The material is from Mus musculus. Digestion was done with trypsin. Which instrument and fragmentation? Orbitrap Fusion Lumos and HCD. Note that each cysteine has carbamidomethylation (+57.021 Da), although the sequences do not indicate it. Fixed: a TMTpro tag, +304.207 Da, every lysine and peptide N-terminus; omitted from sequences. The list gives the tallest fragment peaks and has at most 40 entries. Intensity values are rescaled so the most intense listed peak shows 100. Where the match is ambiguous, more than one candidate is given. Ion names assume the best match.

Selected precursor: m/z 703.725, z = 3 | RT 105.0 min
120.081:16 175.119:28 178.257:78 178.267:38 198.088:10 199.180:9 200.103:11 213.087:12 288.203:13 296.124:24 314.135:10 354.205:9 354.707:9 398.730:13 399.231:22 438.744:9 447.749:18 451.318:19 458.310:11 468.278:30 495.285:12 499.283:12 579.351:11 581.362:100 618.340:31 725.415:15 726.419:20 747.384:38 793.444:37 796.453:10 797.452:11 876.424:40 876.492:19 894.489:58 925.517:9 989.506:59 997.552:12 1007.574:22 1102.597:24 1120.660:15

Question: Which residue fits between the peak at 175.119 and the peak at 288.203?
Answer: For a gap of 113.084, the match is leucine or isoleucine (L/I), with residue mass 113.084.

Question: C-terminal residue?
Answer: R (arginine).

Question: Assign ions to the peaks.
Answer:
175.119 y1
288.203 y2
458.310 y4
618.340 y5
747.384 y6
876.424 y7
989.506 y8
1102.597 y9
468.278 b1
581.362 b2
793.444 b4
894.489 b5
1007.574 b6
1120.660 b7
213.087 int(PD)
296.124 int(PDT-H2O)
314.135 int(PDT)

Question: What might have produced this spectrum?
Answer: YLPDTLLLEECGLLR (confidence 99%)

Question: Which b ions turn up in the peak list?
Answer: b1, b2, b4, b5, b6 and b7.

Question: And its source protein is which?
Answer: Catechol O-methyltransferase (Comt, O88587), residues 190 to 204.

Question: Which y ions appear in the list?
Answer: y1, y2, y4, y5, y6, y7, y8 and y9.